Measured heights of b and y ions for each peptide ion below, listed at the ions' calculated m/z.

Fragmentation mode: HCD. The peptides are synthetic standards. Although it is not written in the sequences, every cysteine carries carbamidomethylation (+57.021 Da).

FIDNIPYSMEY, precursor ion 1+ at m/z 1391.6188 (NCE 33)
182.08 | 4 <y1>
261.16 | 52 <b2>
311.12 | 23 <y2>
376.19 | 36 <b3>
442.16 | 11 <y3>
490.23 | 79 <b4>
529.20 | 11 <y4>
603.31 | 39 <b5>
789.31 | 100 <y6>
902.40 | 4 <y7>
950.46 | 5 <b8>

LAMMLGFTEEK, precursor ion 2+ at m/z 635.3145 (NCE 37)
147.11 | 20 <y1>
185.13 | 88 <b2>
276.16 | 35 <y2>
316.17 | 43 <b3>
405.20 | 19 <y3>
447.21 | 4 <b4>
506.25 | 48 <y4>
653.31 | 22 <y5>
710.34 | 100 <y6>
823.42 | 73 <y7>
954.46 | 43 <y8>
1085.50 | 25 <y9>
1156.54 | 15 <y10>

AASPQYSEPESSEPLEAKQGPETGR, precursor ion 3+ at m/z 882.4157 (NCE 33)
143.08 | 9 <b2>
175.12 | 4 <y1>
230.11 | 4 <b3>
232.14 | 3 <y2>
333.19 | 10 <y3>
455.22 | 4 <b5>
472.25 | 6 <y9++>
559.28 | 10 <y5>
616.30 | 34 <y6>
618.29 | 5 <b6>
641.84 | 31 <y12++>
744.36 | 26 <y7>
793.39 | 14 <y15++>
857.92 | 4 <y16++>
872.46 | 16 <y8>
906.44 | 100 <y17++>
943.50 | 22 <y9>
970.96 | 11 <y18++>
1014.48 | 28 <y19++>
1015.47 | 11 <b19++>
1072.54 | 10 <y10>
1096.01 | 31 <y20++>
1282.68 | 44 <y12>
1411.72 | 7 <y13>
1498.75 | 5 <y14>
1585.78 | 6 <y15>

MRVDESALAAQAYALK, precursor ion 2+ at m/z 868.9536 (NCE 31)
147.11 | 52 <y1>
260.20 | 66 <y2>
288.15 | 9 <b2>
331.23 | 52 <y3>
387.22 | 2 <b3>
451.72 | 16 <b8++>
487.24 | 79 <b9++>
494.30 | 37 <y4>
502.24 | 40 <b4>
522.76 | 49 <b10++>
565.33 | 24 <y5>
586.79 | 56 <b11++>
622.31 | 100 <b12++>
631.29 | 17 <b5>
693.39 | 12 <y6>
703.84 | 17 <b13++>
718.32 | 6 <b6>
739.36 | 9 <b14++>
764.43 | 20 <y7>
789.36 | 24 <b7>
835.47 | 15 <y8>
902.44 | 48 <b8>
948.55 | 4 <y9>
973.48 | 59 <b9>
1019.59 | 7 <y10>
1044.51 | 54 <b10>
1106.62 | 11 <y11>
1172.57 | 40 <b11>
1235.66 | 16 <y12>
1243.61 | 66 <b12>
1406.67 | 30 <b13>
1449.76 | 22 <y14>
1477.71 | 50 <b14>
1590.79 | 17 <b15>

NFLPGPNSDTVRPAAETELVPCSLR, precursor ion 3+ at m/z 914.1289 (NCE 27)
175.12 | 1 <y1>
262.12 | 28 <b2>
316.66 | 1 <y5++>
375.20 | 35 <b3>
529.28 | 1 <b5>
632.32 | 8 <y5>
721.87 | 1 <y13++>
731.39 | 1 <y6>
799.92 | 1 <y14++>
844.47 | 2 <y7>
899.98 | 5 <y16++>
957.49 | 1 <y17++>
1001.01 | 2 <y18++>
1058.03 | 1 <y19++>
1074.56 | 1 <y9>
1106.55 | 5 <y20++>
1135.07 | 7 <y21++>
1183.58 | 100 <b22++>
1183.59 | 100 <y22++>
1240.13 | 4 <y23++>
1442.73 | 1 <y13>

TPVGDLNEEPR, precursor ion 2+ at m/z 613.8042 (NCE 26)
175.12 | 6 <y1>
199.11 | 32 <b2>
272.17 | 44 <y2>
298.18 | 29 <b3>
355.20 | 7 <b4>
401.21 | 9 <y3>
470.22 | 10 <b5>
514.75 | 16 <y9++>
530.26 | 7 <y4>
563.28 | 100 <y10++>
583.31 | 6 <b6>
644.30 | 22 <y5>
697.35 | 3 <b7>
757.38 | 17 <y6>
826.39 | 5 <b8>
872.41 | 14 <y7>
929.43 | 71 <y8>
955.44 | 11 <b9>
1028.50 | 33 <y9>

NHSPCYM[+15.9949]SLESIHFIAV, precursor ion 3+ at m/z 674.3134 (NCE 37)
118.09 | 49 <y1>
189.12 | 49 <y2>
252.11 | 100 <b2>
298.62 | 7 <b5++>
339.14 | 75 <b3>
380.15 | 8 <b6++>
453.67 | 10 <b7++>
596.22 | 60 <b5>
618.24 | 5 <b10++>
661.76 | 4 <b11++>
759.29 | 47 <b6>
786.83 | 9 <b13++>
906.32 | 12 <b7>
915.49 | 6 <y8>
993.36 | 13 <b8>
1115.61 | 6 <y10>
1235.48 | 8 <b10>
1435.60 | 8 <b12>